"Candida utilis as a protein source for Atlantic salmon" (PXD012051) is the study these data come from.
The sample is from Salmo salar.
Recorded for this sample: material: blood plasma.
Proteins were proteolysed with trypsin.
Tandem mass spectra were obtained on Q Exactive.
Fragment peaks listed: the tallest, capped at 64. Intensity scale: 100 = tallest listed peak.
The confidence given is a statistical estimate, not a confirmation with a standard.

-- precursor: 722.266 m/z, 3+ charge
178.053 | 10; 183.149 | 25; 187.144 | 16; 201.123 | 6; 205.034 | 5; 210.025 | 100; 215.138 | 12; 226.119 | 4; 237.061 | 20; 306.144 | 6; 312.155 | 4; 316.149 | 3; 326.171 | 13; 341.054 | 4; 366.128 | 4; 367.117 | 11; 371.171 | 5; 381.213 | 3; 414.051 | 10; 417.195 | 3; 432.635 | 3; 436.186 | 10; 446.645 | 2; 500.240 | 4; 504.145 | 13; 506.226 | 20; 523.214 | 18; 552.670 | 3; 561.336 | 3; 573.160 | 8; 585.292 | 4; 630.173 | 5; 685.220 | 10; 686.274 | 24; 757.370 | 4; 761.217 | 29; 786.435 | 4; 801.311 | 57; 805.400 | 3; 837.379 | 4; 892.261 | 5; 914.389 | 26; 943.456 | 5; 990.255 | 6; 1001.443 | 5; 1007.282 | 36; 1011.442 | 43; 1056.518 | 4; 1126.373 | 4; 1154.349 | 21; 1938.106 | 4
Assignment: C(+57.02)C(+57.02)HDGMMDFPLDYSC(+57.02)EK (99%)
Theoretical neutral mass: 2163.7828 Da; Share of listed intensity explained: 51%; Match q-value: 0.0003; Organism: Salmo salar; Order taken from the database: C1-D4, C15-K17
Peak identities: 436.186 y3 +C(+57.02)EK, 523.214 y4 +S, 686.274 y5 +Y, 801.311 y6 +D, 914.389 y7 +L, 1011.442 y8 +P, 506.226 y8++, 573.160 b4, 630.173 b5 +G, 761.217 b6 +M, 892.261 b7 +M, 1007.282 b8 +D, 504.145 b8++, 1154.349 b9 +F, 326.171 internal PLD, 366.128 internal DYS